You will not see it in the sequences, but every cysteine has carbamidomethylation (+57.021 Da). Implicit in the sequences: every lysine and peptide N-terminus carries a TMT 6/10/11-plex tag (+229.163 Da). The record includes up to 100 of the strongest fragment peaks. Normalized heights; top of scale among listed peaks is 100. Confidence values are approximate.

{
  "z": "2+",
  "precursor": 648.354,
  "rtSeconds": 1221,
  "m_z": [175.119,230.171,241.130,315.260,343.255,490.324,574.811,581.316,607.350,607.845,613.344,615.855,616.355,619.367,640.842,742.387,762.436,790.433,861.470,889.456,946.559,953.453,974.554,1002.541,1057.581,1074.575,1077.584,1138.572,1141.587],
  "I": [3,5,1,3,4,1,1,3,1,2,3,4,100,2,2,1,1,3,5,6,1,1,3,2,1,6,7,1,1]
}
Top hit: IFEGNALM[Oxidation]R (90%)
Modified residues: oxidation on M8 | Formula: C54[13C]4H95N14[15N]O16S | Theoretical neutral mass: 1294.6906 Da | Intensity explained: 82% | Bonds covered: 7 of 8
Fragment matches: 175.12: y1 | 953.45: y8 | 343.26: b1 | 490.32: b2 | 619.37: b3 | 790.43: b5 | 861.47: b6 | 974.55: b7 | 613.34: y6-CH4SO | 742.39: y7-CH4SO | 889.46: y8-CH4SO | 315.26: a1 | 762.44: a5 | 946.56: a7 | 616.36: prec-CH4SO++ | 230.17: intact tag

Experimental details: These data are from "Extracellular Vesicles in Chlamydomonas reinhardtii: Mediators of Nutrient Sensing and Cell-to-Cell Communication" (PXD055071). The sample was sourced from Chlamydomonas reinhardtii. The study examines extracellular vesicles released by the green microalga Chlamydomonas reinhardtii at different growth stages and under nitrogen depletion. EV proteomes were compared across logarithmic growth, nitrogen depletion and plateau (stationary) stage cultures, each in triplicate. Sample conditions: material: extracellular vesicles from culture medium. Enzyme: trypsin. Spectra from Orbitrap Fusion, fragmentation method HCD.